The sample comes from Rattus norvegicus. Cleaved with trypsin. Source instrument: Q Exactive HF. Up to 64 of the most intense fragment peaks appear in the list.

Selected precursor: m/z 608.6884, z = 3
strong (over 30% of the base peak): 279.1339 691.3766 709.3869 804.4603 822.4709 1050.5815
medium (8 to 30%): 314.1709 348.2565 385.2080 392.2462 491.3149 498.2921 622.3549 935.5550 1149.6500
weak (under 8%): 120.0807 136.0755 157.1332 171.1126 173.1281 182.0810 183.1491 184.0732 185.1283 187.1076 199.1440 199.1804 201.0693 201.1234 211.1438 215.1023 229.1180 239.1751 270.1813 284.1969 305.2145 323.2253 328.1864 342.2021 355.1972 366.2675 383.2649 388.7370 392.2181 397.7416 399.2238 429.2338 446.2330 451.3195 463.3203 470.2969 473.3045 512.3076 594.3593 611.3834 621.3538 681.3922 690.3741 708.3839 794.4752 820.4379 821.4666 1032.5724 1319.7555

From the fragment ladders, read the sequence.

Given a precursor m/z of 608.6884 and a charge of 3+, the neutral mass equals 1823.043 Da.

Here is the y series, read from the C-terminus and starting from water plus a proton (19.018):
y1 182.0810: +163.0632 = Y
y2 279.1339: +97.0529 = P
y3 392.2181: +113.0842 = L/I
Subtract the last y ion from the whole peptide (MH+): 1431.83 = a gap (residues unknown)

Reading from the N-terminal end, the b series starts at a proton (1.007):
b1 392.2462: +391.2389 = S with the terminal +304.21
b2 491.3149: +99.0687 = V
b3 622.3549: +131.0400 = M
b4 709.3869: +87.0320 = S
b5 822.4709: +113.0840 = L/I
b6 935.5550: +113.0841 = L/I
b7 1050.5815: +115.0265 = D
b8 1149.6500: +99.0685 = V
b10 1319.7555: +170.1055 = a gap consistent with A + V, or G + L/I

Given the precursor mass, the b ion at 1319.7555 and the y ion at 392.2181 break bonds that are 113.08 apart: L/I

That gives (+304.21)-SVMSLLDV(170.1055 Da)LLPY; these steps do not settle the rest. I and L are not distinguished.

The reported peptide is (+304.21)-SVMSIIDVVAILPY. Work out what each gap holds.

170.1055 = VA (calculated 170.106)
Calculated mass 1823.044 Da; observed 1823.043 Da.

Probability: 95%
Assigned peaks: {"immonium Y": 136.0755, "int(AI-CO)": 157.1332, "int(VA)": 171.1126, "int(SI-CO)": 173.1281, "y1": 182.0810, "int(LP-CO)": 183.1491, "int(AI)": 185.1283, "int(DV-CO)": 187.1076, "int(VV)": 199.1440, "int(SI)": 201.1234, "int(LP)": 211.1438, "int(DV)": 215.1023, "int(ID)": 229.1180, "int(VVA)": 270.1813, "y2": 279.1339, "int(VAI)": 284.1969, "whole tag": 305.2145, "int(DVV)": 314.1709, "int(IDV)": 328.1864, "int(IID)": 342.2021, "int(VVAI)": 383.2649, "int(DVVA)": 385.2080, "y3": 392.2181, "b1": 392.2462, "int(SIID)": 429.2338, "a2": 463.3203, "b2-H2O": 473.3045, "b2": 491.3149, "a3": 594.3593, "b3": 622.3549, "a4": 681.3922, "b4-H2O": 691.3766, "b4": 709.3869, "a5": 794.4752, "b5-H2O": 804.4603, "b5": 822.4709, "b6": 935.5550, "b7-H2O": 1032.5724, "b7": 1050.5815, "b8": 1149.6500, "b10": 1319.7555}